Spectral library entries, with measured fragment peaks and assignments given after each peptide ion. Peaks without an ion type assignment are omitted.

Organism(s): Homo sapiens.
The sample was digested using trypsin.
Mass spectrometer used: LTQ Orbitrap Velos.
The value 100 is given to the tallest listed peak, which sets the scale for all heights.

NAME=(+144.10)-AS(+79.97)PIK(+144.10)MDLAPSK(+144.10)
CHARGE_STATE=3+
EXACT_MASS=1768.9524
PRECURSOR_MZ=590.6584
m/e	int	assignment
145.108	16	tag ion
188.151	5	a1
216.146	5	b1
238.154	12	y3++
285.168	62	b2-H3PO4
291.216	48	y1
378.248	17	y2
383.147	5	b2
384.255	10	b5-H3PO4++
433.242	13	b5++
457.291	5	y3-H2O
475.300	100	y3
483.341	5	int PIK(+144.10)
507.289	63	b7-H3PO4++
546.338	27	y4
556.277	39	b7++
558.000	47	prec-H3PO4+++
563.832	16	b8-H3PO4++
564.336	22	b8-H3PO4++ iso1
599.351	15	b9-H3PO4++
612.815	9	b8++
659.422	24	y5
694.416	30	y10++
728.927	7	y11-H3PO4++
729.414	17	int PIK(+144.10)MD
774.451	8	y6
905.488	5	y7
Confidence: 99%

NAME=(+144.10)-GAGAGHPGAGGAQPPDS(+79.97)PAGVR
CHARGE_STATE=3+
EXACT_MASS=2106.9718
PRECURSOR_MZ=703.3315
m/e	int	assignment
110.071	16	immonium H
155.082	11	int PG
175.119	26	y1
226.119	12	int QP
283.140	9	int PGAG
298.158	31	b6++
310.140	8	int PPD
330.190	7	b3
331.210	10	y3
340.162	9	int PGAGG
373.234	6	a4
375.195	39	b8++
401.228	24	b4
410.714	23	b9++
411.199	14	int PGAGGA
439.229	48	b10++
458.249	78	b5
467.735	62	b11++
488.219	39	y9++
499.300	91	y5
503.254	58	b12++
567.321	86	a6
595.308	100	b6
666.303	10	y6
683.348	14	y7-H3PO4
708.356	10	y16-H3PO4++
780.401	39	y8-H3PO4
975.433	12	y9
1005.502	9	b12
1133.557	12	b13
Confidence: 99%

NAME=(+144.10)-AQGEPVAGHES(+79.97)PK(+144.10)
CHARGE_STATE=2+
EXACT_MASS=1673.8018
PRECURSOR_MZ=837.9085
m/e	int	assignment
110.071	10	immonium H
145.108	36	tag ion
167.092	3	int GH-CO
169.134	7	int PV-CO
188.151	26	a1
195.088	6	int GH
197.129	3	int PV
216.147	35	b1
266.126	5	int AGH
267.111	4	int HE
268.166	3	int PVA
291.216	34	y1
297.120	5	int QGE-H2O
315.131	3	int QGE
316.211	6	a2
344.206	17	b2
370.258	5	y2-H2O
388.269	92	y2
390.710	3	y6-H3PO4++
401.228	39	b3
426.228	3	y7-H3PO4++
457.290	23	y3-H3PO4
462.248	10	int PVAGH
502.276	41	a4
513.245	8	b4-NH3
524.289	4	y9-H3PO4++
530.271	100	b4
573.282	3	y9++
586.334	24	y4-H3PO4
591.293	6	int PVAGHE
627.324	16	b5
698.398	5	a6
723.393	8	y5-H3PO4
726.393	11	b6
797.429	6	b7
851.452	15	y7-H3PO4
854.453	5	b8
1047.573	12	y9-H3PO4
1233.632	3	y11-H3PO4
Confidence: 99%

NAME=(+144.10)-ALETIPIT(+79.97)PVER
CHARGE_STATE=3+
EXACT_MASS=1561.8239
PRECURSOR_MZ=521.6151
m/e	int	assignment
145.108	5	tag ion
169.133	2	int PV-CO
175.119	16	y1
183.149	24	int IP-CO
188.151	5	a1
197.128	3	int PV
211.144	8	int IP
216.146	16	b1
250.645	7	y4++
287.135	2	y2-NH3
292.163	8	y5-H3PO4++
301.236	4	a2
304.162	5	y2
326.170	3	int PVE
329.231	15	b2
348.706	11	y6-H3PO4++
392.158	11	int PIT(+79.97)
397.232	30	y7-H3PO4++
403.230	6	y3
430.279	6	a3
446.221	17	y7++
458.274	44	b3
482.273	2	y4-H2O
483.256	4	y4-NH3
500.283	68	y4
531.324	3	a4
541.311	100	b4-H2O
559.322	47	b4
583.320	46	y5-H3PO4
644.410	3	a5
654.395	14	b5-H2O
663.284	2	y5-H2O
672.405	8	b5
696.404	27	y6-H3PO4
793.457	45	y7-H3PO4
891.432	5	y7
Confidence: 99%